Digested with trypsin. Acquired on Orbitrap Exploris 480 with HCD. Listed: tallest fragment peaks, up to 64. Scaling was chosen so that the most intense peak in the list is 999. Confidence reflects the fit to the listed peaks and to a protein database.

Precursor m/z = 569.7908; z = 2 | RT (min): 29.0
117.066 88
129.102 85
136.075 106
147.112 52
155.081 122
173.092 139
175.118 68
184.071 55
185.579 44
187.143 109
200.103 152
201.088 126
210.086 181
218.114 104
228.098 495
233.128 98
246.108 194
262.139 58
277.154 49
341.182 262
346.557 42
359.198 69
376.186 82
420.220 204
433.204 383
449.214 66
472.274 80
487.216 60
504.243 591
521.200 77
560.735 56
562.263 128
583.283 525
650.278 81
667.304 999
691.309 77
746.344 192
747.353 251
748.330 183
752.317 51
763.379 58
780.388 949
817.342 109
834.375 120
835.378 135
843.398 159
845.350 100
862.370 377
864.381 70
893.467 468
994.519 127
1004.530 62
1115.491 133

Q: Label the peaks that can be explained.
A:
y(1): 147.11
y(2): 262.14
y(3): 376.19
y(4): 433.20
y(5): 504.24
y(6): 667.30
y(7): 780.39
y(8): 893.47
y(9): 994.52
b(2): 246.11
b(3): 359.20
b(4): 472.27
y(1)-H2O: 129.10
y(5)-NH3: 487.22
y(6)-NH3: 650.28
b(2)-H2O: 228.10
b(3)-H2O: 341.18
a(1): 117.07
a(2): 218.11
LY internal: 277.15
Y immonium: 136.08

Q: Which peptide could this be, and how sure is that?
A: (cam)-STILYAGNDK [probable, 85%]

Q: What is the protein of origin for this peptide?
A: Neurotrimin (Ntm, Q62718), residues 72 to 81; number of other genes with the same peptide: 1.

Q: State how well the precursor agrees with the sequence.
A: theoretical_mz=569.7906; error=+0.4 ppm.

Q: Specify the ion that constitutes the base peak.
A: m/z 667.304 corresponds to y(6), i.e. the last 6 residues (YAGNDK), charge 1+.

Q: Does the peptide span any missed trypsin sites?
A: None present.